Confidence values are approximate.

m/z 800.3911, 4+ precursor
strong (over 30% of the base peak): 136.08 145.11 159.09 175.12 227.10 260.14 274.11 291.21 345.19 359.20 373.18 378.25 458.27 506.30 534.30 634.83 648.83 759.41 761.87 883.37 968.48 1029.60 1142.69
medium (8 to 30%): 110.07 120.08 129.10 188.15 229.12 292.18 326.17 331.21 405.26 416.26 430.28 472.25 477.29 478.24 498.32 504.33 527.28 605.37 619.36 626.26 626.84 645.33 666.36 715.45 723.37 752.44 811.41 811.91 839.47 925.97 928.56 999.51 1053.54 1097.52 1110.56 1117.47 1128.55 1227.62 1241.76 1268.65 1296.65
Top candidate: [iTRAQ4plex]-ETNK[iTRAQ4plex]YEGWPEVVEMEGC[Carbamidomethyl]IPQK[iTRAQ4plex]QD, probability 0.90
Mass error: -0.7 ppm | Explained intensity: 30% | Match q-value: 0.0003 | Protein match: Protein FAM3C (Fam3c, Q91VU0) | Precursor neutral mass: 3197.535 Da
Ions assigned:
136.08 → imm Y
145.11 → cleaved tag
159.09 → imm W
326.17 → int. PEV
498.32 → int. PQK[iTRAQ4plex]
527.28 → b(6)^2
534.30 → y(3)
645.33 → y(4)-NH3
648.83 → b(8)^2
759.41 → y(5)
761.87 → b(10)^2
811.41 → b(11)^2
811.91 → b(11)^2 iso1
1053.54 → b(6)
1110.56 → b(7)
1268.65 → a(8)
1296.65 → b(8)

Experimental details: Sampled organism(s): Mus musculus. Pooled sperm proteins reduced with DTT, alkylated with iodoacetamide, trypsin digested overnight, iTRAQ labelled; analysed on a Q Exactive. Sample conditions: material: sperm; itraq mix: Cmtm4 knockout and wild type. The digest was prepared with trypsin. Instrument for these spectra: Q Exactive.